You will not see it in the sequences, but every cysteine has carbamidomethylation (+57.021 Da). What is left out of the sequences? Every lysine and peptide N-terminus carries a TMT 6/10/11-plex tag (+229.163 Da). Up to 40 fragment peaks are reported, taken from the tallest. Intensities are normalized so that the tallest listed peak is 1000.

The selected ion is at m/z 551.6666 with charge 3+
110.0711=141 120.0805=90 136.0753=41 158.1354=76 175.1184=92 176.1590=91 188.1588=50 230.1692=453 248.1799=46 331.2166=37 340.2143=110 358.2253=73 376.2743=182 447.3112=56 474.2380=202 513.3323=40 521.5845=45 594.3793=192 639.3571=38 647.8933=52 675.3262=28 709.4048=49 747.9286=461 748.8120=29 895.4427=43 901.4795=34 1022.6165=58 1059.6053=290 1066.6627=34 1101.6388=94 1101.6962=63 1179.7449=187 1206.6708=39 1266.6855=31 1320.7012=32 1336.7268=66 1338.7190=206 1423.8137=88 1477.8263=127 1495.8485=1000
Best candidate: EDIKDFAK
Match confidence: near certain
Mods: only the fixed ones
Chemical formula: C67[13C]12H128N13[15N]3O21
Calculated monoisotopic mass: 1651.9754 Da
Precursor mass error: +1.6 ppm
Precursor neutral mass: 1651.978 Da
Annotated peaks:
110.0711=141 [?] 120.0805=90 [imm. F] 136.0753=41 [?] 158.1354=76 [?] 175.1184=92 [?] 176.1590=91 [?] 188.1588=50 [?] 230.1692=453 [cleaved tag] 248.1799=46 [?] 331.2166=37 [a1] 340.2143=110 [?] 358.2253=73 [?] 376.2743=182 [y1] 447.3112=56 [y2] 474.2380=202 [b2] 513.3323=40 [?] 521.5845=45 [?] 594.3793=192 [y3] 639.3571=38 [b7(2+)] 647.8933=52 [y7(2+)] 675.3262=28 [?] 709.4048=49 [y4] 747.9286=461 [?] 748.8120=29 [?] 895.4427=43 [?] 901.4795=34 [?] 1022.6165=58 [?] 1059.6053=290 [b5] 1066.6627=34 [y5] 1101.6388=94 [?] 1101.6962=63 [?] 1179.7449=187 [y6] 1206.6708=39 [b6] 1266.6855=31 [?] 1320.7012=32 [?] 1336.7268=66 [?] 1338.7190=206 [?] 1423.8137=88 [?] 1477.8263=127 [?] 1495.8485=1000 [?]

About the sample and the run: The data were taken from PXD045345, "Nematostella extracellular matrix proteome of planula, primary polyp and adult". The sample under study is from Nematostella vectensis. Recorded for this sample: material: decellularized mesoglea (extracellular matrix). Protein digestion was performed with trypsin. For these measurements the instrument was Q Exactive.